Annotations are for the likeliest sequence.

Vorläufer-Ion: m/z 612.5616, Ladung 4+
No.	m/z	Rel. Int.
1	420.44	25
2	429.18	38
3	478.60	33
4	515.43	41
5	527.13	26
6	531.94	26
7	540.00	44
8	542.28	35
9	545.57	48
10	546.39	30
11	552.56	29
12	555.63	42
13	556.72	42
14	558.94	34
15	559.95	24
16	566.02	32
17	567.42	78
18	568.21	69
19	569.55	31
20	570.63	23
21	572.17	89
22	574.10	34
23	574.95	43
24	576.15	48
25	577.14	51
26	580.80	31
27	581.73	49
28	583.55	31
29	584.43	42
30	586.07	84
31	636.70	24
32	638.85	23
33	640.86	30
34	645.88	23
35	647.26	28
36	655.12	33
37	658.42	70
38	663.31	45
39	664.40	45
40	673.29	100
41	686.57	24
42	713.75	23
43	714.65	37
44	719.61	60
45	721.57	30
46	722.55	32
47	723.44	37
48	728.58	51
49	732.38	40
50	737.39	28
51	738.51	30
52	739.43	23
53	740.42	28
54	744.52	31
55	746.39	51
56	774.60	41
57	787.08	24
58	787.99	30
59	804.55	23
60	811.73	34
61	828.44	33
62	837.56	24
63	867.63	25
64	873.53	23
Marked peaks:
m/z 515.43: y5+
m/z 572.17: y6+
m/z 574.95: y11++
m/z 673.29: y7+
m/z 746.39: y14++
m/z 774.60: y8+
m/z 787.99: b13++
m/z 837.56: b14++
m/z 873.53: y9+
Proposed peptides:
1. VVTFC[Carbamidomethyl]DYAQNTFQVTTGGVVLK - 0.90
PTMs: carbamidomethylation on C5; Error: -1.2 ppm; Explained intensity: 18%; Cleavages seen: 7 of 21; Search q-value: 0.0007; Observed mass: 2446.217 Da; Order not fixed by the main ion series: V1-A8, Q9-T11, F12-Q13, G18-K22

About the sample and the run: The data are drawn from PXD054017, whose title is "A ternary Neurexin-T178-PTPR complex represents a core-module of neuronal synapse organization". The study's record names Mus musculus and Rattus norvegicus. Recorded for this sample: material: brain membrane fraction; treatment: affinity purification with anti-GBRA1; method: Orbitrap Elite, CID top10. Digestion enzyme: trypsin. Low-resolution MS/MS; allow 0.5 m/z on fragment masses.